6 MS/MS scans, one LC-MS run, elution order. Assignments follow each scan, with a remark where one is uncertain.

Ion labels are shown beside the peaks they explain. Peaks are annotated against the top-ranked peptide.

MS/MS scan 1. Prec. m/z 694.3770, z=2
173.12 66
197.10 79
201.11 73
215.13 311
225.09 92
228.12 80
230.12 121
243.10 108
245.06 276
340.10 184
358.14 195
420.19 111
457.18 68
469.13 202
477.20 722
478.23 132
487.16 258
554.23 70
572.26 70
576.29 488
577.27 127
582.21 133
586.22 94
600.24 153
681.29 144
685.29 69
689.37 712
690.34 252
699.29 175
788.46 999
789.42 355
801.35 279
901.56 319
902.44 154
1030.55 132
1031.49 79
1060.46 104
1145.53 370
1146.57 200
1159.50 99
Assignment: none found

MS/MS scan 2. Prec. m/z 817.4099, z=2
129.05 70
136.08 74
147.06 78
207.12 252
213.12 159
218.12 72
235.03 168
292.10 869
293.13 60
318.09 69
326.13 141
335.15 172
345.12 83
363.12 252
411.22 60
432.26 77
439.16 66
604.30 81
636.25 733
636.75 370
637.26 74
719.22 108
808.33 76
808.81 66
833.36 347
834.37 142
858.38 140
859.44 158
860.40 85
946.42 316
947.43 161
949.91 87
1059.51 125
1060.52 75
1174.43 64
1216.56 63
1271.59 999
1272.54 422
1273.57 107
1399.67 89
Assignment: unassigned

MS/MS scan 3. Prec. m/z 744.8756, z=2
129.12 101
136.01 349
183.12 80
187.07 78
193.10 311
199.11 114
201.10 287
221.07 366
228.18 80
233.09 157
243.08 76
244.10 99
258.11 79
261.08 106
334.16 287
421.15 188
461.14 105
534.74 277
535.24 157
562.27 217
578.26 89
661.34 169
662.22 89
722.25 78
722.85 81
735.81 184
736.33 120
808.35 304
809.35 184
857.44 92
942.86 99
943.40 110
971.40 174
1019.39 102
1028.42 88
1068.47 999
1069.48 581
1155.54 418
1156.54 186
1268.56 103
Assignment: unidentified

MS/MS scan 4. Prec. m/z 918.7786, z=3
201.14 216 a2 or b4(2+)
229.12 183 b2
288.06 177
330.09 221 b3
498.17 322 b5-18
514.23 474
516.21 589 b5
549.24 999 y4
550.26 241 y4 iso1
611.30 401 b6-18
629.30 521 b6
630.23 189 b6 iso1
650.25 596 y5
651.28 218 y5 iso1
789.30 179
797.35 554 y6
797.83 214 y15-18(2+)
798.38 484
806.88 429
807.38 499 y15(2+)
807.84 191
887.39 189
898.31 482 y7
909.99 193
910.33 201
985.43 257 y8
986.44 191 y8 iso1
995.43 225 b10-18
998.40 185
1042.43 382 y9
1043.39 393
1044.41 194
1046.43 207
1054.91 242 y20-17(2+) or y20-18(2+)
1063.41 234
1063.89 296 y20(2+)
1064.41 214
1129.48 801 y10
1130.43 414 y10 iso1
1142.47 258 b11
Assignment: DLTADLPSSIQ[Deamidated]PGTEVSGSTFTPNYR (strong, 85%)
Backbone bonds with an ion: 12 of 25

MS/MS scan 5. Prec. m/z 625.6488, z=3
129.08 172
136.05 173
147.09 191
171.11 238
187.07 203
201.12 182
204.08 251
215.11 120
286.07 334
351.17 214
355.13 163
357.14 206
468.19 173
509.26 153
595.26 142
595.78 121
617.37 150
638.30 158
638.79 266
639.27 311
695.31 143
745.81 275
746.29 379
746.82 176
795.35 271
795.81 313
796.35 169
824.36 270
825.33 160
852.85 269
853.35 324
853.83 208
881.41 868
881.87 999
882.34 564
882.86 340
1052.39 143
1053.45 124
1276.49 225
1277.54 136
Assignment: not identified

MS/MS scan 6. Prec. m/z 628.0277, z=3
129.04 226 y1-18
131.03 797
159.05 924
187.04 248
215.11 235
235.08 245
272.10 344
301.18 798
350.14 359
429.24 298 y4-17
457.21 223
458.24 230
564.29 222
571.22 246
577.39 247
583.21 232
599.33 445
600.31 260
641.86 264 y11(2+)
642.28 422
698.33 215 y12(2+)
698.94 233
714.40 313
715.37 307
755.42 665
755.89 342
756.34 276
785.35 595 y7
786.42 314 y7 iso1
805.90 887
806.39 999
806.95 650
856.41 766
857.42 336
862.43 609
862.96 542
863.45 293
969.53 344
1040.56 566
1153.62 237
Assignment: STVAQIVKRLHDSDALK with an M+1 precursor (very weak, 25%) / KVAMAVELWLLQVEPR (very weak, 5%)
The evidence is split between these peptides.

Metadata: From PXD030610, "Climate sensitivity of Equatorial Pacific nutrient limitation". Experimental condition: organism: marine plankton community; material: filtered near-surface seawater particles. The proteins underwent trypsin digestion. Analysis was carried out on Orbitrap Fusion. Low-resolution MS/MS; allow 0.5 m/z on fragment masses.